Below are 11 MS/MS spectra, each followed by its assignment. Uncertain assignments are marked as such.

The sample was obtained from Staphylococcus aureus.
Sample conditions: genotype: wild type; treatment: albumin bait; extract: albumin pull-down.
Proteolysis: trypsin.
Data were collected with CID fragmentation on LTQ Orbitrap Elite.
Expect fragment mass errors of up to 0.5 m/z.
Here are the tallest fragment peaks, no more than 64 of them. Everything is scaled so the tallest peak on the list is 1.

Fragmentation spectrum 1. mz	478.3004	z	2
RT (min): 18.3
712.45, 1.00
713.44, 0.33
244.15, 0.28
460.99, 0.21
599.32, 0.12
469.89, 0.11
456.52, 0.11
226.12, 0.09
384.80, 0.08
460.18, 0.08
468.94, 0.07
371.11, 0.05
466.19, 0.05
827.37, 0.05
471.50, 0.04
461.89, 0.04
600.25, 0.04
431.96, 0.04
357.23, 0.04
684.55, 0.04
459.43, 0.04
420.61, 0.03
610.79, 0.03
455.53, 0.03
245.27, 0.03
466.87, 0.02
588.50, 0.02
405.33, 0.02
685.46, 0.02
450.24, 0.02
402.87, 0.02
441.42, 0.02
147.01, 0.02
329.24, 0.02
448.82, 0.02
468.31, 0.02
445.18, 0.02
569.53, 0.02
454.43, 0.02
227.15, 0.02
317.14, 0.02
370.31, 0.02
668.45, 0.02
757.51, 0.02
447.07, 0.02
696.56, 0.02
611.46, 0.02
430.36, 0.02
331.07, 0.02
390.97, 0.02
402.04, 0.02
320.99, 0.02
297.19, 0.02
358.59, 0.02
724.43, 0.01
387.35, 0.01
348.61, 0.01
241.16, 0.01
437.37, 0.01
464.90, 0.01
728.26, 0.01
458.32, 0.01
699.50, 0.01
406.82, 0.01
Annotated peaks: {"147.01": "y1", "244.15": "y2", "357.23": "y3", "599.32": "b5", "712.45": "b6", "226.12": "y2-H2O", "600.25": "b5+i", "713.44": "b6+i"}
Sequences that fit:
- LIESRIPK [0.45]
- another sequence or form [0.55]
Neutral mass: 954.586 Da

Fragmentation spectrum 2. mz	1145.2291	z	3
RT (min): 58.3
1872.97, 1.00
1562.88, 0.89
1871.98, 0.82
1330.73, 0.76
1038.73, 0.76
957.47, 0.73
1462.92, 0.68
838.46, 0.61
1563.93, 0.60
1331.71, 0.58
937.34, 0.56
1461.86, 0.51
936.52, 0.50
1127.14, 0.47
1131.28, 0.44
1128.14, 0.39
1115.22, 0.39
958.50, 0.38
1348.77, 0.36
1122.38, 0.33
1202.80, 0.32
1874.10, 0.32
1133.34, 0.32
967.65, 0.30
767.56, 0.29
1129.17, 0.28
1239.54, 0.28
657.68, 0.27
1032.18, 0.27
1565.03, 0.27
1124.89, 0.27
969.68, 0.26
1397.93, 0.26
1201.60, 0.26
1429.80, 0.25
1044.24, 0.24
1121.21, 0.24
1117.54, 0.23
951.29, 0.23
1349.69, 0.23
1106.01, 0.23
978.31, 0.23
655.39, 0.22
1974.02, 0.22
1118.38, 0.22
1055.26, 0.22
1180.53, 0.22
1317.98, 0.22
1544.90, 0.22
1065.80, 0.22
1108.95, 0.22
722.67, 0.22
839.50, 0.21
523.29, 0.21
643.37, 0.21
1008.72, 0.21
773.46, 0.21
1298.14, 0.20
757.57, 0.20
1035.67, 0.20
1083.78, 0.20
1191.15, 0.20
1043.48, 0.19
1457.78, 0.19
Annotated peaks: {"523.29": "y4", "767.56": "y6", "838.46": "y7", "967.65": "y8", "1038.73": "y9", "1330.73": "y11", "1429.80": "y12", "1871.98": "y16", "936.52": "y16^2", "1117.54": "y19^2", "1239.54": "y21^2", "643.37": "b6", "957.47": "b9", "1201.60": "b11", "1348.77": "b12", "1461.86": "b13", "1562.88": "b14", "1544.90": "b14-H2O", "1043.48": "y18^2 or b19-H2O^2", "839.50": "y7+i", "958.50": "b9+i", "1331.71": "y11+i", "1349.69": "b12+i", "1563.93": "b14+i", "1872.97": "y16+i"}
Sequences that fit:
- RSENGVISNPFFLTPEESVYEAEALMGKYR [0.90]
Cleavages seen: 13 of 29
Protein match: Inosine-5'-monophosphate dehydrogenase (guaB, P65169)
Neutral mass: 3432.665 Da

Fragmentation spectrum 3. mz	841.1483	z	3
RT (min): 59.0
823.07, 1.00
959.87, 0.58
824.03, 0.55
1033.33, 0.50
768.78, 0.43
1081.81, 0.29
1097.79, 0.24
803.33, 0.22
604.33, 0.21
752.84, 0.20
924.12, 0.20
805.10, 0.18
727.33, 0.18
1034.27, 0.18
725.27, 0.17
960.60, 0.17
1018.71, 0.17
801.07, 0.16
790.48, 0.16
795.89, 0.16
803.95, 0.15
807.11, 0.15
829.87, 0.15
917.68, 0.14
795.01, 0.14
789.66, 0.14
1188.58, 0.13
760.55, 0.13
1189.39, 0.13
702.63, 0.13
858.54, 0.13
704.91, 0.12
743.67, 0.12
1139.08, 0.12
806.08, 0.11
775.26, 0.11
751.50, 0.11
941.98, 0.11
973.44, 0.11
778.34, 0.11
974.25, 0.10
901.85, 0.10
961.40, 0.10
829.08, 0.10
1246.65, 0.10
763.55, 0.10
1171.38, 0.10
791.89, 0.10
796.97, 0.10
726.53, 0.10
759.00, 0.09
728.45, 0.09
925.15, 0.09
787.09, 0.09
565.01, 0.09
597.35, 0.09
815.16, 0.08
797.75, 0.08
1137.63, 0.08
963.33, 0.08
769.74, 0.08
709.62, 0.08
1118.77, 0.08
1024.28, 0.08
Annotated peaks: no assignments
Sequences that fit: none found
Neutral mass: 2520.423 Da

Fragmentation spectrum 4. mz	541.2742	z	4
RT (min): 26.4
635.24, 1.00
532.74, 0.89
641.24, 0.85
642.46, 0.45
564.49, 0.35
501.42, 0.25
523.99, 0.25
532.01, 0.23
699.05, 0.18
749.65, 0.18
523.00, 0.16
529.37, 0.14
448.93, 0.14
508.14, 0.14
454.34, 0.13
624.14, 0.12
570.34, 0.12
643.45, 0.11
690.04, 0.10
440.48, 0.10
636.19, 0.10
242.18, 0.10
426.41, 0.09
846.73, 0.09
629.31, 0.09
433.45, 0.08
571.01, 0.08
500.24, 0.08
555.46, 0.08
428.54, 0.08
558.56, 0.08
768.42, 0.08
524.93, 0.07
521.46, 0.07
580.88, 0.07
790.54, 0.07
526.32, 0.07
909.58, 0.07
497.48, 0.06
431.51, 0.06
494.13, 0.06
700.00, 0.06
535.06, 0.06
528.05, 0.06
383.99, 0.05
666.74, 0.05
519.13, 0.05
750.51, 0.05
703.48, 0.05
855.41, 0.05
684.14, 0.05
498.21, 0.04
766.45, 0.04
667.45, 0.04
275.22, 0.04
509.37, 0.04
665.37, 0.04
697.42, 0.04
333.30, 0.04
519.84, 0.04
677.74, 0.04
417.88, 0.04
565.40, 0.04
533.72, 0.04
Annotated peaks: no assignments
Sequences that fit: no reliable match
Neutral mass: 2161.068 Da

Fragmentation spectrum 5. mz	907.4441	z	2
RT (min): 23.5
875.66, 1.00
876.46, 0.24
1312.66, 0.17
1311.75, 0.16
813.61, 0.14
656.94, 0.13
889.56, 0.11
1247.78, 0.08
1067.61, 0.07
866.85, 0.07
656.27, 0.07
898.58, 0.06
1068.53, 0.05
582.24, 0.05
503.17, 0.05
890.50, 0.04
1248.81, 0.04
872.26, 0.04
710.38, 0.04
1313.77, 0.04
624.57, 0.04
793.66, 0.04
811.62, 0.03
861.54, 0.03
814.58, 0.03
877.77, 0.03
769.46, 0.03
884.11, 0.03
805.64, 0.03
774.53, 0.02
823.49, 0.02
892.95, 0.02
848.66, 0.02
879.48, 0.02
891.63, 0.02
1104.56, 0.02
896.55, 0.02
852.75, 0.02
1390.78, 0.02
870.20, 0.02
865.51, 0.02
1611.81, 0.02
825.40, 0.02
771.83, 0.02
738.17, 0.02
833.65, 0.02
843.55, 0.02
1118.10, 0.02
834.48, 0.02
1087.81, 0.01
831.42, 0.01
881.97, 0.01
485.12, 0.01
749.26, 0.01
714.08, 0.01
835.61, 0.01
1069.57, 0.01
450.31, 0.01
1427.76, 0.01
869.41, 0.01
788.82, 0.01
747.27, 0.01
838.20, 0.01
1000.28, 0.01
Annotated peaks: no assignments
Sequences that fit: unknown
Neutral mass: 1812.874 Da

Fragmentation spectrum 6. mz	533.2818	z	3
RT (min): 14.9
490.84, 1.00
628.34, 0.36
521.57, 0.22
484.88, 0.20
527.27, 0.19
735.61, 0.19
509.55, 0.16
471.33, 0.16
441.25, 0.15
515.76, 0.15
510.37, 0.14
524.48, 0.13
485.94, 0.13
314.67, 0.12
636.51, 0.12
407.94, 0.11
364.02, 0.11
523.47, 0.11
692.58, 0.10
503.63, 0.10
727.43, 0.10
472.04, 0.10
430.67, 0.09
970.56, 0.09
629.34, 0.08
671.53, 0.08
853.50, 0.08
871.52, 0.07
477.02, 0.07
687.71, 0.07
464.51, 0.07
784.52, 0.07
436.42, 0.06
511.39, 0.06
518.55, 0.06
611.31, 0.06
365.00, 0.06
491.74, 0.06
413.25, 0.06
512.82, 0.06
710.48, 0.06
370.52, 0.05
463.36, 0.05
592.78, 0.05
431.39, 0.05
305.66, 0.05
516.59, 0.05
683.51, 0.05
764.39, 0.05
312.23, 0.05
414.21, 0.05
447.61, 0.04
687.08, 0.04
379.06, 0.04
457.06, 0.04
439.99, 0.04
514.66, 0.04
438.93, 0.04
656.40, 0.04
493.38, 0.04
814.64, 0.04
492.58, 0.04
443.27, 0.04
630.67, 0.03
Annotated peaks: no assignments
Sequences that fit: no confident match
Neutral mass: 1596.824 Da

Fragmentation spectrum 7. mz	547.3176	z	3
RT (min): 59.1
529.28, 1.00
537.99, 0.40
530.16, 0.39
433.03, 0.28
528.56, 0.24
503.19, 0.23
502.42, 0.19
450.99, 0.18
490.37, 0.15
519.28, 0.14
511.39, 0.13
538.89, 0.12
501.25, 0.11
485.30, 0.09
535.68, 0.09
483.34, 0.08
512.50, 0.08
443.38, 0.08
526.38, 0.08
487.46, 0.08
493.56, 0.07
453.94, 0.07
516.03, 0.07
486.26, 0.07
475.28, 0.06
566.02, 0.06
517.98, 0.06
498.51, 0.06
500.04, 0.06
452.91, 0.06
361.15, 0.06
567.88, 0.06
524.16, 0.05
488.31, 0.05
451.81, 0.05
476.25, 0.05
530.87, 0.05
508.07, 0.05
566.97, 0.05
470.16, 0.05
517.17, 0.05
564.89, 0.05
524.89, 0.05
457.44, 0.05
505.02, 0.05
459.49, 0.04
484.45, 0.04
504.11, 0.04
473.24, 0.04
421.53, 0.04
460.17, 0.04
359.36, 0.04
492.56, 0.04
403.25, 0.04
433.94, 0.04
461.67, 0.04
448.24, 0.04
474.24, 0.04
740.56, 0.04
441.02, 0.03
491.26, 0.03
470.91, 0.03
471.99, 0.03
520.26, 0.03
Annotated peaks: no assignments
Sequences that fit: none found
Neutral mass: 1638.931 Da

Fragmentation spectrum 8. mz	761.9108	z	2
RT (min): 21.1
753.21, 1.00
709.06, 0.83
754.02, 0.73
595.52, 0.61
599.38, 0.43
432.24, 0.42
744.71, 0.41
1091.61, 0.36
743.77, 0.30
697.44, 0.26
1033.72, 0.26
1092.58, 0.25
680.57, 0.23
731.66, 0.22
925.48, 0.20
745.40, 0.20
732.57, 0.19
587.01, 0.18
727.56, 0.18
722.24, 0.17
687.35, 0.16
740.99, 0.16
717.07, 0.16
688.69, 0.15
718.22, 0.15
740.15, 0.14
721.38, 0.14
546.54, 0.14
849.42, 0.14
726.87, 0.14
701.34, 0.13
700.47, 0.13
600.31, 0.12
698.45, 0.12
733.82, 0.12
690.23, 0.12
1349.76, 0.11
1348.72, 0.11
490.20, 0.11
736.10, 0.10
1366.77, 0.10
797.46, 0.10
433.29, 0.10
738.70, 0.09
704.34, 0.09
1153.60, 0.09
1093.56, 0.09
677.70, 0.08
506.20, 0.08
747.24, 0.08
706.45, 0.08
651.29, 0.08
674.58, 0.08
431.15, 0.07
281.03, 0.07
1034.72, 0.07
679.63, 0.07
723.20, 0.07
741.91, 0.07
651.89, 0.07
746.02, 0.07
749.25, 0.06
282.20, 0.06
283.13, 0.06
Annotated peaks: no assignments
Sequences that fit: no reliable match
Neutral mass: 1521.807 Da

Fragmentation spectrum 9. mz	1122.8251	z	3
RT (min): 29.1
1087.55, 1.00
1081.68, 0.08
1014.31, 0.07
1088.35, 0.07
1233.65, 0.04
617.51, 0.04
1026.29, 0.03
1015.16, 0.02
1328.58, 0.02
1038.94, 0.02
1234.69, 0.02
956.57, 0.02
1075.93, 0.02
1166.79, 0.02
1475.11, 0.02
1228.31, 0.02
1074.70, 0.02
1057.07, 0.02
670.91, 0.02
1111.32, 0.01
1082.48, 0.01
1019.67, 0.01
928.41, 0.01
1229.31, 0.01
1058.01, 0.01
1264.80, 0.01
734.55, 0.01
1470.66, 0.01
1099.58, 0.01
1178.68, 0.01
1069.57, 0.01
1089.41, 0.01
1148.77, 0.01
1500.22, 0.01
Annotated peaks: no assignments
Sequences that fit: no confident match
Neutral mass: 3365.453 Da

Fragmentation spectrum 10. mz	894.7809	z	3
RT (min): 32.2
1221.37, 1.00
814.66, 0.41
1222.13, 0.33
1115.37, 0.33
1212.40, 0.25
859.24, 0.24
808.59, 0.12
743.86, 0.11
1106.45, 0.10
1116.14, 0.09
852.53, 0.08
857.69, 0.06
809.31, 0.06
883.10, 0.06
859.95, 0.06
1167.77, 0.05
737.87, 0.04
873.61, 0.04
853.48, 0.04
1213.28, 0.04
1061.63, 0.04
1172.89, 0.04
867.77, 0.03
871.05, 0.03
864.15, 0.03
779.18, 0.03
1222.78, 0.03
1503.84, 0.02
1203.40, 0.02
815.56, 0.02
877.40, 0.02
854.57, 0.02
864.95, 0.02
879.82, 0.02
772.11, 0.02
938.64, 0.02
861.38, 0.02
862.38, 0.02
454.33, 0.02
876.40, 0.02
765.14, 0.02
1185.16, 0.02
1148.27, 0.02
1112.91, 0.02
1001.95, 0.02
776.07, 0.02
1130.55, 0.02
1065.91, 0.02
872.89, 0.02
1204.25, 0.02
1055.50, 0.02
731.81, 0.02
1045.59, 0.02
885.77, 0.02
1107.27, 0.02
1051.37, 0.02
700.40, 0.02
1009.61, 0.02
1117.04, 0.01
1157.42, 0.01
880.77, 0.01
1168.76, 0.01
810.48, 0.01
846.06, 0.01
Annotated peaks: no assignments
Sequences that fit: no peptide assigned
Neutral mass: 2681.321 Da

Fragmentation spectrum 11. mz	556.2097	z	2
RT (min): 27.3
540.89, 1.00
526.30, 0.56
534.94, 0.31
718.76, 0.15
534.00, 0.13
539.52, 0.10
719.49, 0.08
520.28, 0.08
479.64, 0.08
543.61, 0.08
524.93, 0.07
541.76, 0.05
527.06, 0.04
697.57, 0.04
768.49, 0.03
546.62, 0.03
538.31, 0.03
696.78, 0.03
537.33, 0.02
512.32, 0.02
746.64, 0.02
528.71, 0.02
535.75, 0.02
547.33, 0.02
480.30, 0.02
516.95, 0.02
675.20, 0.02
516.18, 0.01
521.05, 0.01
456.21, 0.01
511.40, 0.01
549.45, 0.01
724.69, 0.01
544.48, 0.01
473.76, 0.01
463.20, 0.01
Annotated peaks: no assignments
Sequences that fit: no peptide assigned
Neutral mass: 1110.405 Da